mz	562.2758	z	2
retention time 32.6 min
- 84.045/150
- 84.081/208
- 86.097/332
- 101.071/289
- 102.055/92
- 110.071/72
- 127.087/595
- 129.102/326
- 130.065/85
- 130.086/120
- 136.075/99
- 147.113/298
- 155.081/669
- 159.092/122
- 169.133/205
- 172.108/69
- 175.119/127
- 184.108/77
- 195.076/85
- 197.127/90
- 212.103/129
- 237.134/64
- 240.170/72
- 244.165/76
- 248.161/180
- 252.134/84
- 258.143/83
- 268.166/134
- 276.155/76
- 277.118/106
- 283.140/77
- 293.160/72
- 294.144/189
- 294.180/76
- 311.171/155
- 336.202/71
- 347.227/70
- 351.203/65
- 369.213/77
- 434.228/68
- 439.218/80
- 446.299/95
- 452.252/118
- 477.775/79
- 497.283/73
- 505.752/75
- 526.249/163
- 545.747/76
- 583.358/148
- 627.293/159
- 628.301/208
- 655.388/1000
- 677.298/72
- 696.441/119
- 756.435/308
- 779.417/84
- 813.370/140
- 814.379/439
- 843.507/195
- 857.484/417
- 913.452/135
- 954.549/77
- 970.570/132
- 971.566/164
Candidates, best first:
1. NPVWTSYEK	almost certain
Modifications: none
Precursor error: +2.2 ppm
Explained intensity: 27%
Order taken from the database: N1-P2
Fragment ions: 129.102 = y1-H2O, 147.113 = y1, 84.081 = Imm-K-NH3, 294.144 = b3-NH3, 526.249 = y4, 627.293 = y5, 311.171 = b3, 84.045 = Imm-E-H2O, 813.370 = y6, 212.103 = b2, 159.092 = Imm-W, 130.086 = y1-NH3, 136.075 = Imm-Y, 102.055 = Imm-E, 195.076 = b2-NH3, 258.143 = y2-H2O, 439.218 = y3, 184.108 = a2, 276.155 = y2, 293.160 = b3-H2O

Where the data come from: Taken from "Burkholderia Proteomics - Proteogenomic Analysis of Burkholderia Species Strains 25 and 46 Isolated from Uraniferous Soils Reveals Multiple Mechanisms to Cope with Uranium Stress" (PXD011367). Sample species: Burkholderia sp. H5.7(2011). Recorded for this sample: strain: SRS-46; genome: SAMN08567954; material: cells; treatment: uranyl nitrate; dose: 1000 µM uranium; time: 1 day; medium: 4 M medium with 0.04% yeast extract. Digestion was done with trypsin. Spectra were acquired on Q Exactive.